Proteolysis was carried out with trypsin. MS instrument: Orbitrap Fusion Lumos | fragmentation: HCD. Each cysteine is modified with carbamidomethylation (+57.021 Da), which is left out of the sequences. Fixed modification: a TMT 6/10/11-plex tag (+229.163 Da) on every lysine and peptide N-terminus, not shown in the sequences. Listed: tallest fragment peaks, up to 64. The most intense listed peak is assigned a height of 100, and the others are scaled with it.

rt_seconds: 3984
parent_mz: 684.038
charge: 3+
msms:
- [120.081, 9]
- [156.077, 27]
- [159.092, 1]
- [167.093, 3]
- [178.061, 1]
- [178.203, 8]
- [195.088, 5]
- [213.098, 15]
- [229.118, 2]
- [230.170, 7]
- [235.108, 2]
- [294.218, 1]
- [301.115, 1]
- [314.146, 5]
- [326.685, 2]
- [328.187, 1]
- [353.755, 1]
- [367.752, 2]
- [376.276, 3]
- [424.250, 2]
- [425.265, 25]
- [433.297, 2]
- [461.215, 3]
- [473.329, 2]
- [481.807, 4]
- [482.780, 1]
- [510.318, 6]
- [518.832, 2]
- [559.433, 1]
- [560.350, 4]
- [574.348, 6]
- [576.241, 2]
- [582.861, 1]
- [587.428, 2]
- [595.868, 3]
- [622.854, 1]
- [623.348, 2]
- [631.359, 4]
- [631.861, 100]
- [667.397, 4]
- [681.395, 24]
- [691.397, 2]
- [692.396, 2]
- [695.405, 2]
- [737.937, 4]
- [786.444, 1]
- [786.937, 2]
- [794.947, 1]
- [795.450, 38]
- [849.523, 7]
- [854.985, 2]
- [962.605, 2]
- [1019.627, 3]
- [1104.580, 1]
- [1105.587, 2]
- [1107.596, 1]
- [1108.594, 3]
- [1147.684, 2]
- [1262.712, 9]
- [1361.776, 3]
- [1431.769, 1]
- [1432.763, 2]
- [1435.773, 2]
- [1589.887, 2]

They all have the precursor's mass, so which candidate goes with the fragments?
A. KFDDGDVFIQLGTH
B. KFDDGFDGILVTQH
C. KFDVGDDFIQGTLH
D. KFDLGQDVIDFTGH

D = KFDLGQDVIDFTGH.

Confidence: very high
Assigned peaks: 631.861 = b7(2+), 795.450 = b10(2+), 156.077 = y1, 425.265 = b3(2+), 681.395 = b8(2+), 213.098 = y2, 1262.712 = b7, 120.081 = imm(F), 230.170 = tag ion, 849.523 = b3, 574.348 = b6(2+), 510.318 = b5(2+), 314.146 = y3, 195.088 = y2-H2O, 481.807 = b4(2+), 737.937 = b9(2+), 461.215 = y4, 1019.627 = b5, 1361.776 = b8, 587.428 = b1, 576.241 = y5, 786.937 = b10-NH3(2+), 623.348 = b7-NH3(2+), 962.605 = b4, 229.118 = internal DL, 1147.684 = b6, 1589.887 = b10, 367.752 = b2(2+), 786.444 = b10-H2O(2+), 301.115 = internal GQD, 328.187 = internal DVI, 622.854 = b7-H2O(2+), 559.433 = a1, 294.218 = b1(2+)